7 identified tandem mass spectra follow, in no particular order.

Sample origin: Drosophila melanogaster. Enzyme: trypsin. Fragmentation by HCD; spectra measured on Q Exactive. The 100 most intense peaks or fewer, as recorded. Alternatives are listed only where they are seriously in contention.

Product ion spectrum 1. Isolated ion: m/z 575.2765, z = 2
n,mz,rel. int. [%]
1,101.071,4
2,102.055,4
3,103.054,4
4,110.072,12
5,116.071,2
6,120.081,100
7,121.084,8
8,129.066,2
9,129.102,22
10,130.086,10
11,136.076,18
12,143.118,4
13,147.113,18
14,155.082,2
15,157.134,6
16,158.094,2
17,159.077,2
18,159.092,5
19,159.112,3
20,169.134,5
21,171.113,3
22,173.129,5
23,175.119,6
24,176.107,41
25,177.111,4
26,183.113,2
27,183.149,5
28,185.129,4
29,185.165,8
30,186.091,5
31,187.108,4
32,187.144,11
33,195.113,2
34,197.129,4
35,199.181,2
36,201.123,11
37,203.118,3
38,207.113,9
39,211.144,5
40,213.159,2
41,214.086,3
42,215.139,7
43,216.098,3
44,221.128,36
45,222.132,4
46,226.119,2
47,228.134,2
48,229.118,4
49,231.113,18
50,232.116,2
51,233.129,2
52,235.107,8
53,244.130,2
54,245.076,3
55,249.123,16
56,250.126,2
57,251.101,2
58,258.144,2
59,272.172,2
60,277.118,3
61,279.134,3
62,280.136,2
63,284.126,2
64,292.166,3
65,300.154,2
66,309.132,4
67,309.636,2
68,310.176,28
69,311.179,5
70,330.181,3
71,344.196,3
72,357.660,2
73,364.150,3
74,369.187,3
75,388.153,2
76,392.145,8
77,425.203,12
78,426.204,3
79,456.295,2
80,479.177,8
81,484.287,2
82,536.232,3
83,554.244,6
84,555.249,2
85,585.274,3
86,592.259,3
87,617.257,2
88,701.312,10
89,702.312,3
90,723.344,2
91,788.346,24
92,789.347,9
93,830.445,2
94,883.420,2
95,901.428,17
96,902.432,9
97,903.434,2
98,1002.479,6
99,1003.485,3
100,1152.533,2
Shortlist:
1) FTLSFEDYK (confident, 99%)
Fragment matches:
120.081  F immonium
221.128  a2
310.176  y2
788.346  y6
129.102  y1-H2O
136.076  Y immonium
231.113  b2-H2O
147.113  y1
901.428  y7
249.123  b2
425.203  y3
201.123  int(LS)
187.144  int(TL-CO)
130.086  y1-NH3
701.312  y5
207.113  int(SF-CO)
902.432  y7 isotope
789.347  y6 isotope
479.177  int(SFED)
392.145  int(FED)
121.084  F immonium isotope
235.107  int(SF)
215.139  int(TL)
554.244  y4
1002.479  y8
311.179  y2 isotope
173.129  int(LS-CO)
222.132  a2 isotope
102.055  E immonium
197.129  int(TL-H2O)
277.118  int(FE)
1003.485  y8 isotope
344.196  b3-H2O
702.312  y5 isotope
536.232  y4-H2O
426.204  y3 isotope
364.150  int(SFE)
245.076  int(ED)
292.166  y2-H2O
903.434  y7 2nd isotope
183.113  int(LS-H2O)
232.116  b2-H2O isotope
250.126  b2 isotope
883.420  y7-H2O
555.249  y4 isotope

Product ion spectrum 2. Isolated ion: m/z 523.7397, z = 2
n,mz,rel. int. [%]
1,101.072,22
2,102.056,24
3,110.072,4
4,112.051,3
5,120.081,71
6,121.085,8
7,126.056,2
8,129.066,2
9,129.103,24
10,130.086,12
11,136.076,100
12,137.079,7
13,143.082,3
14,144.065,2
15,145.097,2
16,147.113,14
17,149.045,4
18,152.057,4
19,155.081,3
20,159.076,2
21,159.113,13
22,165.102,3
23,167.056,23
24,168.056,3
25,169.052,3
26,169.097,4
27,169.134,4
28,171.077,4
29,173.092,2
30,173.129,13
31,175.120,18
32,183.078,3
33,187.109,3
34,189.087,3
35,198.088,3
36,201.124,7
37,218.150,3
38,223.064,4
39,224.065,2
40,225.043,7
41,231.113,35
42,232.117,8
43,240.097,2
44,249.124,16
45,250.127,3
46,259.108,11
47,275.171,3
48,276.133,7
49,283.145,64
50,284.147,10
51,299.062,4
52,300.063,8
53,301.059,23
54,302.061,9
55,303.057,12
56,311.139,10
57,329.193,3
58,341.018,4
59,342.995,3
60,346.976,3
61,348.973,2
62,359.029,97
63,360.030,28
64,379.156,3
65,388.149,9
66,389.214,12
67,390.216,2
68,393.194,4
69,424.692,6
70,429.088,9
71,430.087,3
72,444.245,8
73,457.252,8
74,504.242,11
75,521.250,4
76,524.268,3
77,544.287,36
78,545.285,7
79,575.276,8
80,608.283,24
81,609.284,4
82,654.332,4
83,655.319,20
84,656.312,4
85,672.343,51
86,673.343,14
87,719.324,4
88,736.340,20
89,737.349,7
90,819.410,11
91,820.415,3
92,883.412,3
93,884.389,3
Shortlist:
1) YFQSQAM(ox)R (confident, 99%)
Fragment matches:
136.076  Y immonium
120.081  F immonium
283.145  a2
672.343  y6-CH4SO
544.287  y5-CH4SO
608.283  y5
101.072  Q immonium
736.340  y6
175.120  y1
673.343  y6-CH4SO isotope
819.410  y7-CH4SO
284.147  a2 isotope
311.139  b2
121.085  F immonium isotope
457.252  y4-CH4SO
137.079  Y immonium isotope
737.349  y6 isotope
609.284  y5 isotope
521.250  y4
393.194  y3
883.412  y7
329.193  y3-CH4SO
820.415  y7-CH4SO isotope

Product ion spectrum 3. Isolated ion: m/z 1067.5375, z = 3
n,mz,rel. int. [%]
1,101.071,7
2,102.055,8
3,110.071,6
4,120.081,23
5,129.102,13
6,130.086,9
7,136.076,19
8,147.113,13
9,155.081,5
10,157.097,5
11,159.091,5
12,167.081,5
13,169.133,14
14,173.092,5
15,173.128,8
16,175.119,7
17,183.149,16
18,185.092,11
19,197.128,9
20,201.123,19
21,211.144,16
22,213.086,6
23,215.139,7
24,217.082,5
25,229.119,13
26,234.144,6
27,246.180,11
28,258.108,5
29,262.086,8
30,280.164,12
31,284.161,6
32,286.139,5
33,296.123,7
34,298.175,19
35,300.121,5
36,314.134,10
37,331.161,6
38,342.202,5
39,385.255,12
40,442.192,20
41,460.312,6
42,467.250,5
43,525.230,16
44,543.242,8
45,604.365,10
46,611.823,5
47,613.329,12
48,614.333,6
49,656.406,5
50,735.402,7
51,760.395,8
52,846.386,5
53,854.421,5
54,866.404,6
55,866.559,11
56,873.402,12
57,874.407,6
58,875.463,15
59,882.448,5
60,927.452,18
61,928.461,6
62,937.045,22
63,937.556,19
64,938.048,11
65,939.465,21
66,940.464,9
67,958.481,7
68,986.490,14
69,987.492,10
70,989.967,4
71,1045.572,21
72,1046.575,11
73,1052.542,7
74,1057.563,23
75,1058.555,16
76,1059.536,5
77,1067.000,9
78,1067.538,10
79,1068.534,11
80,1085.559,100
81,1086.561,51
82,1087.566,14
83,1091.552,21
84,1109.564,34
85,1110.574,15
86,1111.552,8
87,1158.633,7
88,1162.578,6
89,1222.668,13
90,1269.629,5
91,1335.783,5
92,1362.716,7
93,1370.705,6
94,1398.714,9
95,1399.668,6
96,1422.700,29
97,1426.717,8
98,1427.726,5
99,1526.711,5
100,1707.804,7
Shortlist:
1) SNTLADRDIVPSEQTFGFLGLGM(ox)MGSTIVK (fairly confident, 90%)
2) SNTLADRDIVPSEQTFGFLGLGMM(ox)GSTIVK (doubtful, 5%)
The fragments leave the site open.
Fragment matches for the first candidate:
1085.559  b10
1086.561  b10 isotope
1109.564  y11
1057.563  a10
120.081  F immonium
1091.552  y11-H2O
939.465  y9
1045.572  y11-CH4SO
442.192  int(PSEQ)
875.463  y9-CH4SO
1110.574  y11 isotope
986.490  b9
1087.566  b10 2nd isotope
147.113  y1
1222.668  y12
129.102  y1-H2O
873.402  b8
1046.575  y11-CH4SO isotope
246.180  y2
314.134  int(PSE)
1067.538  prec+++
987.492  b9 isotope
604.365  y6
940.464  y9 isotope
130.086  y1-NH3
543.242  int(PSEQT)
1426.717  y14
102.055  E immonium
1052.542  y10
101.071  Q immonium
296.123  int(PSE-H2O)
735.402  y7
460.312  y4
284.161  int(VPS)
874.407  b8 isotope
1427.726  y14 isotope
1269.629  b12
1526.711  b14
611.823  y12++
882.448  y8
989.967  b18++

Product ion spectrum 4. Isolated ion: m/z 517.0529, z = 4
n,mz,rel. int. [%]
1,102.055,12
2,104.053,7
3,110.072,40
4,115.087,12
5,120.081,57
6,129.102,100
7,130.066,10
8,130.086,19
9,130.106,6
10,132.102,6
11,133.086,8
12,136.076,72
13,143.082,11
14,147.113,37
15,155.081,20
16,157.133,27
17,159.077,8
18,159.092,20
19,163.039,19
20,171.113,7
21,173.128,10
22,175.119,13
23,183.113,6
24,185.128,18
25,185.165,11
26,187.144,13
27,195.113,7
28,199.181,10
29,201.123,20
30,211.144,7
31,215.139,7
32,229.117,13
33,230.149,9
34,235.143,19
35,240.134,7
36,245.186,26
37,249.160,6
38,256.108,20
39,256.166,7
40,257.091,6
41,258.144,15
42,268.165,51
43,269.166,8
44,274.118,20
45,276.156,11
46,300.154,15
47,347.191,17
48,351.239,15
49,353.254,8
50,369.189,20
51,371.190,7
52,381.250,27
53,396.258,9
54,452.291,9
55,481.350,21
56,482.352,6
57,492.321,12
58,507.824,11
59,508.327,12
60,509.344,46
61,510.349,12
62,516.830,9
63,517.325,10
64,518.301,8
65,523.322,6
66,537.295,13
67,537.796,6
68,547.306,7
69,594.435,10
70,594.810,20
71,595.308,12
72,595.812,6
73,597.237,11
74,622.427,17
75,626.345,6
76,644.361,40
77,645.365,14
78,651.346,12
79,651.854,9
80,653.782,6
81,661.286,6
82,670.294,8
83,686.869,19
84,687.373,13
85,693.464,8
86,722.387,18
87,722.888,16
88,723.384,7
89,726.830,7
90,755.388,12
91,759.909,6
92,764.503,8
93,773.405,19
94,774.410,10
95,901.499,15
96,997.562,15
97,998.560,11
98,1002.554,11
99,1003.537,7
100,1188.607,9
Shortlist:
1) KIPGLLAALDATKEPSIAEK (confident, 99%)
Fragment matches:
129.102  y1-H2O
268.165  int(IPG)
509.344  b5
644.361  y6
147.113  y1
381.250  int(IPGL)
481.350  a5
594.810  y11++
130.086  y1-NH3
686.869  y13++
773.405  y7
722.387  y14++
622.427  b6
347.191  y3
722.888  y14++ isotope
901.499  y8
258.144  y2-H2O
300.154  int(ALD)
645.365  y6 isotope
537.295  y10++
687.373  y13++ isotope
595.308  y11++ isotope
755.388  y7-H2O
492.321  b5-NH3
510.349  b5 isotope
651.346  y12++
102.055  E immonium
276.156  y2
1002.554  y9
594.435  a6
130.066  y2-NH3++
774.410  y7 isotope
1188.607  y11
396.258  b4
764.503  b8
269.166  int(IPG) isotope
693.464  b7
371.190  int(AALD)
723.384  y14++ 2nd isotope
547.306  y5
256.166  int(LAA)
482.352  a5 isotope
595.812  y11++ 2nd isotope
523.322  b11-H2O++
537.796  y10++ isotope
130.106  y1-H2O isotope
626.345  y6-H2O

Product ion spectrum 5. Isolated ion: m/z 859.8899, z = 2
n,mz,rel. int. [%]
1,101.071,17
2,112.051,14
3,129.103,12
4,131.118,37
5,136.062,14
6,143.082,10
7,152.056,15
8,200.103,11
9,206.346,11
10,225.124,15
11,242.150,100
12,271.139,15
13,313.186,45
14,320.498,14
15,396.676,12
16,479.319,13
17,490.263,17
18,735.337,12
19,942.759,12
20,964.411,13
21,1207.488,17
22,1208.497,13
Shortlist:
1) LQAAQNENDMNTQNK (fairly confident, 90%)
Fragment matches:
242.150  b2
313.186  b3
1207.488  y10
490.263  y4
101.071  Q immonium
225.124  b2-NH3
271.139  int(QAA)
1208.497  y10 isotope
964.411  y8
129.103  y1-H2O
735.337  y6
200.103  int(QA)
143.082  int(AA)

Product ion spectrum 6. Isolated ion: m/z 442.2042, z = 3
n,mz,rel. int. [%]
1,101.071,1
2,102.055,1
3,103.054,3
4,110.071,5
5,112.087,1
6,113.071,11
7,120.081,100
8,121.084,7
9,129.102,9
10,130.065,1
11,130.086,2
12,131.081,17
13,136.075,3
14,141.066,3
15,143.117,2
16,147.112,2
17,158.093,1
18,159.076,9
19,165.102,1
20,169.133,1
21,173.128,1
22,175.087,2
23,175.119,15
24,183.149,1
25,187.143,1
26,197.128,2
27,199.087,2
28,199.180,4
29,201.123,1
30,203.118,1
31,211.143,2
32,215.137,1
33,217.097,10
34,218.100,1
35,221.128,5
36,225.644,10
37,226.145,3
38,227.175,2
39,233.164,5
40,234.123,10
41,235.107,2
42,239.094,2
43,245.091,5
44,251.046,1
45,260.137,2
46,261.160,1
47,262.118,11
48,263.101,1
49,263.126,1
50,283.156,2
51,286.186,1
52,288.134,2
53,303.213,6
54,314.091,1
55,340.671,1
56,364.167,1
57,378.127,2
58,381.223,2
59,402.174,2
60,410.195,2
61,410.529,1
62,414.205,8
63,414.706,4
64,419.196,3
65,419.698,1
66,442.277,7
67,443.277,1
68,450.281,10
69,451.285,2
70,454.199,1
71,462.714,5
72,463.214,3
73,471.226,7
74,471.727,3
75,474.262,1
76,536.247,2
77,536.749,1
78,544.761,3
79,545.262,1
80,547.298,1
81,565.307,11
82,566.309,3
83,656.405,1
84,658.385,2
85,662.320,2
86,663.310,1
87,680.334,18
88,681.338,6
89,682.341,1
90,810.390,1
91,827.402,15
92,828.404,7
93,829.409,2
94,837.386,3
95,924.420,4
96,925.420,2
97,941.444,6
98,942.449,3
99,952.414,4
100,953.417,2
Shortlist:
1) (ac)-MRADEDNLYR (fairly confident, 90%)
Fragment matches:
680.334  y5
175.119  y1
565.307  y4
681.338  y5 isotope
566.309  y4 isotope
136.075  Y immonium
283.156  y4++
662.320  y5-H2O
340.671  y5++
158.093  y1-NH3
663.310  y5-NH3
102.055  E immonium
682.341  y5 2nd isotope
547.298  y4-H2O
112.087  R-NH3 immonium

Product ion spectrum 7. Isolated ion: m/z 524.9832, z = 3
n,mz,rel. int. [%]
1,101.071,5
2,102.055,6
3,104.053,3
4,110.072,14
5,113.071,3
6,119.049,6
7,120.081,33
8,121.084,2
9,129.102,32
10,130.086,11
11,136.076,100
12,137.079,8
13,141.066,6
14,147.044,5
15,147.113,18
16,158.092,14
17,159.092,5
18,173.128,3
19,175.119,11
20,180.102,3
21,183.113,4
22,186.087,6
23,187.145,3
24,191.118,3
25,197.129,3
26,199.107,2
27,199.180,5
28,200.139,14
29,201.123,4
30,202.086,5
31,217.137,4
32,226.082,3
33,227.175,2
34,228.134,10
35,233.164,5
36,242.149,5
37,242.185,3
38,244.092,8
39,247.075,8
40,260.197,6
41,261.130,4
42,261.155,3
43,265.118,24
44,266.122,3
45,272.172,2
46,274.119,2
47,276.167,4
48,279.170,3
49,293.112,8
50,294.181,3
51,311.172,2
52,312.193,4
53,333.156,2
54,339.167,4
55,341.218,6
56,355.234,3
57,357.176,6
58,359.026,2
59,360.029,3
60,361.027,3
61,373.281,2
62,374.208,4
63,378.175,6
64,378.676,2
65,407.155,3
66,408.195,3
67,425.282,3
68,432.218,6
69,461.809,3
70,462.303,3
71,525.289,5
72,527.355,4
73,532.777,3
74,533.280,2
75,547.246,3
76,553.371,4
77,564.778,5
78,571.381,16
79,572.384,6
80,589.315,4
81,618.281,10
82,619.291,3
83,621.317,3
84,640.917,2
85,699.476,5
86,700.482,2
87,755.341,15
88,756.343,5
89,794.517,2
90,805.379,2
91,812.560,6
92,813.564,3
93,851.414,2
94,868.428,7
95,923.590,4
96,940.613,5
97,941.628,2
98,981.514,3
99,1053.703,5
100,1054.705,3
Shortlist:
1) YENLLQLKPTILK (confident, 99%)
Fragment matches:
136.076  Y immonium
129.102  y1-H2O
265.118  a2
147.113  y1
571.381  y5
130.086  y1-NH3
137.079  Y immonium isotope
293.112  b2
260.197  y2
812.560  y7
357.176  int(ENL)
572.384  y5 isotope
102.055  E immonium
341.218  int(NLL)
699.476  y6
940.613  y8
101.071  Q immonium
1053.703  y9
312.193  int(PTI)
527.355  y9++
923.590  y8-NH3
339.167  int(ENL-H2O)
553.371  y5-H2O
462.303  y8-NH3++
407.155  b3
266.122  a2 isotope
294.181  int(PTI-H2O)
813.564  y7 isotope
242.185  y2-H2O
1054.705  y9 isotope
461.809  y8-H2O++
187.145  y3++
355.234  int(LLQ)
700.482  y6 isotope
640.917  y11++
373.281  y3